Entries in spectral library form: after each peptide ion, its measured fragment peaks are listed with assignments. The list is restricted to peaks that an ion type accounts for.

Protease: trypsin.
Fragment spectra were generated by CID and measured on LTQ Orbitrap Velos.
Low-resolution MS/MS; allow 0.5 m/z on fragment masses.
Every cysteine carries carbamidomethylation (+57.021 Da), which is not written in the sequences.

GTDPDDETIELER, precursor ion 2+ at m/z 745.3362
{256.1, 3} <b(3)-H2O>
{304.1, 3} <y(2)>
{417.3, 7} <y(3)>
{486.2, 2} <b(5)>
{546.2, 20} <y(4)>
{547.2, 3} <y(4) M+1>
{583.1, 2} <b(6)-H2O>
{601.2, 5} <b(6)>
{608.9, 100} <y(10)++>
{659.3, 7} <y(5)>
{660.3, 2} <y(5) M+1>
{666.4, 48} <y(11)++>
{712.2, 4} <b(7)-H2O>
{730.1, 7} <b(7)>
{731.2, 2} <b(7) M+1>
{736.4, 38} <prec-H2O++>
{760.4, 12} <y(6)>
{761.3, 3} <y(6) M+1>
{831.3, 3} <b(8)>
{889.4, 11} <y(7)>
{890.4, 4} <y(7) M+1>
{926.3, 6} <b(9)-H2O>
{944.3, 10} <b(9)>
{945.4, 3} <b(9) M+1>
{1004.5, 6} <y(8)>
{1005.5, 2} <y(8) M+1>
{1055.3, 3} <b(10)-H2O>
{1073.4, 4} <b(10)>
{1074.3, 2} <b(10) M+1>
{1119.4, 2} <y(9)>
{1120.3, 2} <y(9) M+1>
{1186.3, 3} <b(11)>
{1216.5, 14} <y(10)>
{1217.5, 8} <y(10) M+1>
{1315.5, 3} <b(12)>
{1316.5, 1} <b(12) M+1>
{1331.5, 3} <y(11)>
P(correct): 99%

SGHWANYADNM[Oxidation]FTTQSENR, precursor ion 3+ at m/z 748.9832
{505.2, 84} <y(4)>
{506.2, 21} <y(4) M+1>
{622.4, 35} <y(10)++>
{632.3, 97} <b(11)++>
{715.4, 26} <y(12)++>
{806.9, 20} <b(14)++>
{835.4, 56} <y(7)>
{836.4, 30} <y(7) M+1>
{871.1, 100} <b(15)++>
{887.4, 21} <b(8)>
{914.5, 27} <b(16)++>
{982.4, 44} <y(8)>
{983.5, 27} <y(8) M+1>
{1002.4, 21} <b(9)>
{1036.4, 40} <b(18)++>
P(correct): 99%

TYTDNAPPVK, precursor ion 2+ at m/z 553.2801
{237.2, 12} <a(2)>
{265.2, 5} <b(2)>
{440.2, 24} <y(4)>
{441.3, 3} <y(4) M+1>
{481.3, 6} <b(4)>
{511.4, 6} <y(5)>
{544.4, 100} <prec-H2O++>
{648.3, 4} <b(6)-H2O>
{649.3, 5} <b(6)-NH3>
{740.4, 4} <y(7)>
{841.4, 24} <y(8)>
{959.4, 4} <b(9)>
P(correct): 99%